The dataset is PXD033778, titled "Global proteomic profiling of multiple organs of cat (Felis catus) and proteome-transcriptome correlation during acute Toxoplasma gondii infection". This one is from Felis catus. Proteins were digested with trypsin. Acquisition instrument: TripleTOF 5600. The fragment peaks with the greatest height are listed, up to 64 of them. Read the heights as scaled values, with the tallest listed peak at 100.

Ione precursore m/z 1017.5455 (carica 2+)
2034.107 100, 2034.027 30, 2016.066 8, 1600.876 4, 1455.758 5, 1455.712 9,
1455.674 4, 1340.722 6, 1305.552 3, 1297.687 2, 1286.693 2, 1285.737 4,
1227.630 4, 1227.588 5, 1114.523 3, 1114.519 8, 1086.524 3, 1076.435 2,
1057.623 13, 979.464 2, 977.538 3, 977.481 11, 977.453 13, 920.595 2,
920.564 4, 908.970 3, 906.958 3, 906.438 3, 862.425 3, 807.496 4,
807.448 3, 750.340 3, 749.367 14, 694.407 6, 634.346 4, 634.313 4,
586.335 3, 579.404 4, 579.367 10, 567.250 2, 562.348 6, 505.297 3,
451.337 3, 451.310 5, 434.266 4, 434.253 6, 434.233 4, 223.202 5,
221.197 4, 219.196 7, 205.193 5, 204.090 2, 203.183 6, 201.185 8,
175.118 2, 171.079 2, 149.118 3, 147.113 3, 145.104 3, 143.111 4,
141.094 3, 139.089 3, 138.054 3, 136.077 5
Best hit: (itraq8)-EAEDLDHLIDQK(itraq8) (prob. 99%)
Calculated mass: 2033.0891 Da; Error: -6.2 ppm; Explained intensity: 51%; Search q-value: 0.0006; Source protein: Laminin subunit gamma 1 (LAMC1, A0ABI7WDT1); Position in protein: 1258-1269; Species: Felis catus; Observed mass: 2033.076 Da
What each peak is: 434.25 is b(1); 451.31 is y(1); 505.30 is b(2); 562.35 is y(2)-NH3; 579.37 is y(2); 634.35 is b(3); 694.41 is y(3); 749.37 is b(4); 807.50 is y(4); 920.56 is y(5); 977.48 is b(6); 1057.62 is y(6); 1114.52 is b(7); 1227.63 is b(8); 1285.74 is y(8); 1340.72 is b(9); 1455.71 is b(10); 1600.88 is y(11); 2034.11 is precursor